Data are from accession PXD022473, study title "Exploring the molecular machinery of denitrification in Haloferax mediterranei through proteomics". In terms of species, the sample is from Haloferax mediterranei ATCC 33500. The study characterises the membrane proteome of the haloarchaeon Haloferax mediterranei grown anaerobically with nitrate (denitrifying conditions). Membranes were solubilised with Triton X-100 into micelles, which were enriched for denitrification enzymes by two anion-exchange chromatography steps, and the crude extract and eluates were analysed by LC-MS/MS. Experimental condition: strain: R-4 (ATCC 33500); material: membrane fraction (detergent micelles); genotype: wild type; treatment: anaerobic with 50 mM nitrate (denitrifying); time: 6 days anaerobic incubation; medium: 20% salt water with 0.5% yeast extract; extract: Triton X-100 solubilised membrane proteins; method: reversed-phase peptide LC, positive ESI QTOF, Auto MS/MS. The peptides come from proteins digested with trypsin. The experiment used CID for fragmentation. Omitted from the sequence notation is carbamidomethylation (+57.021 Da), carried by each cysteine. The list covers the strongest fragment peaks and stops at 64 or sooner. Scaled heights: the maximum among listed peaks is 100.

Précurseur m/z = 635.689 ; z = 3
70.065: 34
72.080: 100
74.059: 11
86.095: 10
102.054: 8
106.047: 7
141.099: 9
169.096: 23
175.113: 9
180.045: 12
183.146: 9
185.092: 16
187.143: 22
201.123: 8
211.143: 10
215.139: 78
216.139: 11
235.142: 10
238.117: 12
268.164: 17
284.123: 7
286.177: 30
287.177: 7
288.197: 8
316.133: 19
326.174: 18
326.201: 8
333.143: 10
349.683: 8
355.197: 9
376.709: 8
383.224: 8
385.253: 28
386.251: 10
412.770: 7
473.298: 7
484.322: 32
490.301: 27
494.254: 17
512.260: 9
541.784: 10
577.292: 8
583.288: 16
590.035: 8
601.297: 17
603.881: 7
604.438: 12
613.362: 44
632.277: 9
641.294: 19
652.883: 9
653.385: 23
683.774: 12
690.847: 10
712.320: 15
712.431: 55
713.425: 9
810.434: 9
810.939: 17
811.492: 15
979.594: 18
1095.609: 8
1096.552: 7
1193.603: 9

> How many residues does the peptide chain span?
18 residues.

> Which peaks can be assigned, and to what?
imm. P: 70.065
imm. V: 72.080
a1: 74.059
imm. L/I: 86.095
imm. E: 102.054
internal-AP: 169.096
internal-PI-CO: 183.146
internal-PS: 185.092
a2: 187.143
internal-PI: 211.143
b2: 215.139
b3-H2O: 268.164
internal-DPA: 284.123
b3: 286.177
y2: 288.197
b4: 383.224
y3: 385.253
y4: 484.322
y9++: 490.301
internal-PIDPA: 494.254
b6-H2O: 583.288
b6: 601.297
y5: 613.362
internal-PSMPID: 641.294
y12++: 652.883
y6: 712.431
y15++: 810.434
y15++ 13C: 810.939
y7: 811.492
y9: 979.594
b12: 1193.603

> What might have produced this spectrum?
TLAPSMPIDPAVVEVPLR - high

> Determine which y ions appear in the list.
y2, y3, y4, y5, y6, y7, y9, y12 and y15.

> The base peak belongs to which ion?
The ion at m/z 72.080 is imm. V, corresponding to the immonium ion of valine.

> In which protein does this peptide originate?
Cation transporter (mnhE, I3R3H2), residues 89 to 106.

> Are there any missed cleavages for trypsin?
Count: 0.